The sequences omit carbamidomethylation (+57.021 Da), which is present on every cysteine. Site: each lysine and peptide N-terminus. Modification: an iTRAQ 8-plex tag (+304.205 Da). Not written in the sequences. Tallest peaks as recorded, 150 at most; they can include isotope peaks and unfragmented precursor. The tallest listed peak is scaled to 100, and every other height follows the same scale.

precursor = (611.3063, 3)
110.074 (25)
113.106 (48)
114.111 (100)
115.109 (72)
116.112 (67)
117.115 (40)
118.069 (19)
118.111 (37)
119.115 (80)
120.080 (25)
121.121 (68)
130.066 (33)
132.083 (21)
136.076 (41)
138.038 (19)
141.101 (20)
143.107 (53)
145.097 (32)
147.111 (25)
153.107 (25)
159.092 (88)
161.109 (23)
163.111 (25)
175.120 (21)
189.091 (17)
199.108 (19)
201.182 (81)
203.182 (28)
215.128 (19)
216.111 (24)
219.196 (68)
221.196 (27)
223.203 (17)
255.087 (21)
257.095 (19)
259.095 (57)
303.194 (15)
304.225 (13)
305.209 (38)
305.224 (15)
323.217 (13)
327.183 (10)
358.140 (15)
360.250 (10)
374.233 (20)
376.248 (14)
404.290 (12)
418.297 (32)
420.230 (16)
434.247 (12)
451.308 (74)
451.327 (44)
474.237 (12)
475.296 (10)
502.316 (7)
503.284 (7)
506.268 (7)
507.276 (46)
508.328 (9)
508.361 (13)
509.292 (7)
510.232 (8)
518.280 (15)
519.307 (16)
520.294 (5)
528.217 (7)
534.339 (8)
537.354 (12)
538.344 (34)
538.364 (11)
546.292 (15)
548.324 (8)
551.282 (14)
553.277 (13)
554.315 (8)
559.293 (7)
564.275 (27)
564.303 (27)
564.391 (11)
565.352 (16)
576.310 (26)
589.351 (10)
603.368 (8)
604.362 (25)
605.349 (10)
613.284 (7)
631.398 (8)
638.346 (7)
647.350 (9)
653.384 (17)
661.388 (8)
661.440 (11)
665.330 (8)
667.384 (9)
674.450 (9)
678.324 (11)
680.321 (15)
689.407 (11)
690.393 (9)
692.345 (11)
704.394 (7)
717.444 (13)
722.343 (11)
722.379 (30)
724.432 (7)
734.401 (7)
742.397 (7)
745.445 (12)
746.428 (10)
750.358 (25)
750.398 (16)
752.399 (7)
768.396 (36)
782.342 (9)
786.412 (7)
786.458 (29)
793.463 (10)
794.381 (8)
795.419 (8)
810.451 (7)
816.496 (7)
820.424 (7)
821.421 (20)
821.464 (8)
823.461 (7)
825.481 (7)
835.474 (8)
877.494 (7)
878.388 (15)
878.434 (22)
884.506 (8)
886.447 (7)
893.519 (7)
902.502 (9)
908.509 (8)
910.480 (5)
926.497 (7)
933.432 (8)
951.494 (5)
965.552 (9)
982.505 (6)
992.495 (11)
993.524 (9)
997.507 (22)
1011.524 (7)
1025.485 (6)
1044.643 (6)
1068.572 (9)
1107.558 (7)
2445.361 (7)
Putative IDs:
1. SDGWAGWDDSK, high
Mods: only the fixed ones; Formula: C67[13C]14H118N20[15N]2O26; Calculated monoisotopic mass: 1830.8998 Da; Cleavages seen: 9 of 10; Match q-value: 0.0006; Residues whose order the peaks leave open: S1-D2
Fragment assignments:
  451.327 y(1)
  538.344 y(2)
  653.384 y(3)
  768.396 y(4)
  1011.524 y(6)
  506.268 y(6)²⁺
  507.276 b(2)
  564.303 b(3)
  750.358 b(4)
  821.421 b(5)
  878.434 b(6)
  750.398 y(4)-H2O
  546.292 b(3)-H2O
  722.379 a(4)
  159.092 immonium W
  113.106 tag reporter
  114.111 tag reporter
  115.109 tag reporter
  116.112 tag reporter
  117.115 tag reporter
  118.111 tag reporter
  119.115 tag reporter
  121.121 tag reporter

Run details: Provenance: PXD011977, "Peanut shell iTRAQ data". The sample is from Arachis hypogaea. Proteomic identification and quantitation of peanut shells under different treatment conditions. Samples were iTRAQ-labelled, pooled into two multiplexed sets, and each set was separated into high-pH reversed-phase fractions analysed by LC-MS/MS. The protein sample was treated with trypsin for digestion. MS instrument: TripleTOF 5600.